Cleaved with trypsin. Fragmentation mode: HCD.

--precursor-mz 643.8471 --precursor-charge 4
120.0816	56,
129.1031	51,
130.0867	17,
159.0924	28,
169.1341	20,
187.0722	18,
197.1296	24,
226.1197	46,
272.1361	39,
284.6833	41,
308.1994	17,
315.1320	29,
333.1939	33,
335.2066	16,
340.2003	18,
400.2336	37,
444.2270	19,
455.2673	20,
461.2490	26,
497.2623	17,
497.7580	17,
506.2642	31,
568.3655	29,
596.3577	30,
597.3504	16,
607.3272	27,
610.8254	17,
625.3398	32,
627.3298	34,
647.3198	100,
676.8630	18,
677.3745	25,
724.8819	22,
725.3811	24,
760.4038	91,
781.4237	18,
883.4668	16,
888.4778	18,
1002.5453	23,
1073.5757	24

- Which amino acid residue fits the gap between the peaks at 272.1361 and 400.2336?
  It works out to 128.0975, which fits lysine (K) (residue mass 128.0950).

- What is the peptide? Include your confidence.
  RDKPVTGEQIEVFANKLGEQWK
Conf.: 0.99

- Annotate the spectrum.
  - 120.0816: imm. F
- 129.1031: y1-H2O
- 130.0867: y1-NH3
- 159.0924: imm. W
- 169.1341: internal PV-CO
- 187.0722: internal GE
- 197.1296: internal PV
- 272.1361: b2
- 315.1320: internal GEQ
- 333.1939: y2
- 340.2003: b6-H2O^2
- 400.2336: b3
- 444.2270: y3-NH3
- 461.2490: y3
- 497.2623: b9-H2O^2
- 497.7580: b9-NH3^2
- 506.2642: b9^2
- 596.3577: b5
- 610.8254: y10^2
- 627.3298: b11^2
- 647.3198: y5
- 676.8630: b12^2
- 724.8819: y12^2
- 725.3811: y12^2+i
- 760.4038: y6
- 781.4237: y13^2
- 883.4668: b8
- 1002.5453: y8
- 1073.5757: y9

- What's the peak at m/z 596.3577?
  The peak at m/z 596.3577 is b5: the first 5 residues (RDKPV), charge 1+.

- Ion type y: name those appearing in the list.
  y2, y3, y5, y6, y8, y9, y10, y12 and y13.

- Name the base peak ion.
  The ion observed at m/z 647.3198 is y5. It represents the last 5 residues (GEQWK), charge 1+.